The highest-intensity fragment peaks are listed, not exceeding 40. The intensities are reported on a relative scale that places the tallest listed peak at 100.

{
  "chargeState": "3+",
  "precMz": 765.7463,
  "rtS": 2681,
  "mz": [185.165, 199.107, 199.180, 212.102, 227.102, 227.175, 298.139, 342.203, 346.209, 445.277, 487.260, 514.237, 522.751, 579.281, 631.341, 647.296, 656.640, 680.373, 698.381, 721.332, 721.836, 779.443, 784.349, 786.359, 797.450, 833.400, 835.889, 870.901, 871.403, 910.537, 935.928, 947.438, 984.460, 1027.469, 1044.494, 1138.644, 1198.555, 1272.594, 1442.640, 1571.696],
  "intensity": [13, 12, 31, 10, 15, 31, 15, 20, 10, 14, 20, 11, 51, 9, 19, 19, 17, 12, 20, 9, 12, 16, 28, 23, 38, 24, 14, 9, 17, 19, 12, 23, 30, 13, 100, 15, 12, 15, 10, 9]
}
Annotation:
1044.494 → y10
522.751 → y10^2+
797.450 → b9
227.175 → int(LL)
199.180 → int(LL-CO)
833.400 → y8
947.438 → y9
698.381 → b8
342.203 → int(LLD)
910.537 → b10
631.341 → y6
779.443 → b9-H2O
1138.644 → b12
1272.594 → y12
445.277 → y4
185.165 → a2
1027.469 → y10-NH3
680.373 → b8-H2O
514.237 → y10-NH3^2+
212.102 → int(PN)
346.209 → y3
Sequences that fit:
* LVGQGATAVLLDLPNSDGEVQAK [99%]
Modifications: none; Calculated mass: 2294.2118 Da; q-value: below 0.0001; Protein match: 3-hydroxyacyl-CoA dehydrogenase type-2 (HSD17B10, A0A8C0MXS2); Organism: Canis lupus; Observed mass: 2294.217 Da; Order not fixed by the main ion series: L1-A8, S16-D17, G18-E19, Q21-K23

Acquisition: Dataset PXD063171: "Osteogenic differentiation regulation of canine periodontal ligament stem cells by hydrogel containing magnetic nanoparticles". Source species: Canis lupus lupus. Recorded for this sample: material: periodontal ligament stem cells. The peptides come from proteins digested with trypsin. For these measurements the instrument was Q Exactive.